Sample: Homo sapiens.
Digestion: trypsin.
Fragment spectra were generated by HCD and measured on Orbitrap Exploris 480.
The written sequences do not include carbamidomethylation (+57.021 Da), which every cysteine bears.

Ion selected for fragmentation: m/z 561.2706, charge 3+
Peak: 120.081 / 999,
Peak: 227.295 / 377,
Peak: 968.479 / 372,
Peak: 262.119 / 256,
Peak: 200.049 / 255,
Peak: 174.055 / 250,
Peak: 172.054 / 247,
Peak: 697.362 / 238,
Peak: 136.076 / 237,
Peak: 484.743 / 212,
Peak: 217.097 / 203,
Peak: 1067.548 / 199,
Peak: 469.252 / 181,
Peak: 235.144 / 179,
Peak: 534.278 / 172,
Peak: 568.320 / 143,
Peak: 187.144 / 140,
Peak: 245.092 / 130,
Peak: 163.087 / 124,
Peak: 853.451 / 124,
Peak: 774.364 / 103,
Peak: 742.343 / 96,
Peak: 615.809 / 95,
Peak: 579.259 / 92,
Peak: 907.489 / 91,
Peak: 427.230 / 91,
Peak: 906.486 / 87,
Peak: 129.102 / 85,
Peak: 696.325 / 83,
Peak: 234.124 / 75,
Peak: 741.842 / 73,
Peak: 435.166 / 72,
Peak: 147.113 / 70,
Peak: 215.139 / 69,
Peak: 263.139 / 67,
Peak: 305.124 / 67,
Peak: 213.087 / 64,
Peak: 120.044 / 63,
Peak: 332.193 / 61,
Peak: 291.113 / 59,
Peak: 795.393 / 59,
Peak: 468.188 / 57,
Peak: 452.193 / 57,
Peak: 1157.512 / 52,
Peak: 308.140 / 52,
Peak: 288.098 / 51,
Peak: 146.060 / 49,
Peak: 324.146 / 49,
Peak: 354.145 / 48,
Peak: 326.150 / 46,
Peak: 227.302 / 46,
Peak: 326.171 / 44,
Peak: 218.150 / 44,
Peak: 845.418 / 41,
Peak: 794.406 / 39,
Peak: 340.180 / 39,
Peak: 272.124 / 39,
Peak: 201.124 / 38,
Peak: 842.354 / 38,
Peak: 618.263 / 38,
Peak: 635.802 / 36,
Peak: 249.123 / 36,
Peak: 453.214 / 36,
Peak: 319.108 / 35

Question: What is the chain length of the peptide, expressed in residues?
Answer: It contains 14 residues.

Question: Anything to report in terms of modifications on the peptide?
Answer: Yes. Modification entry: oxidation to kynurenine on W3.

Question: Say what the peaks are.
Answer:
mz,ion
147.113,y1 +K
218.150,y2 +A
332.193,y3 +N
469.252,y4 +H
568.320,y5 +V
697.362,y6 +E
853.451,y8 +GV
427.230,y8^2
968.479,y9 +D
484.743,y9^2
1067.548,y10 +V
534.278,y10^2
615.809,y11^2 +Y
262.119,b2 +FN
452.193,b3 +W(+3.99)
129.102,y1-H2O
201.124,y2-NH3
340.180,y6-H2O^2
245.092,b2-NH3
435.166,b3-NH3
234.124,a2
235.144,int(YV-CO)
263.139,int(YV)
272.124,int(VDG)
305.124,int(NW(+3.99))
326.150,int(W(+3.99)Y-CO)
354.145,int(W(+3.99)Y)
453.214,int(W(+3.99)YV)
468.188,int(NW(+3.99)Y)
120.081,Imm-F
136.076,Imm-Y

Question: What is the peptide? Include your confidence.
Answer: FNW(+3.99)YVDGVEVHNAK (very likely, 90%)

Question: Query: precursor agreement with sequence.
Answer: The m/z should be 561.2705 in theory, so the error is +0.2 ppm.

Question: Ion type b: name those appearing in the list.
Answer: b2 and b3.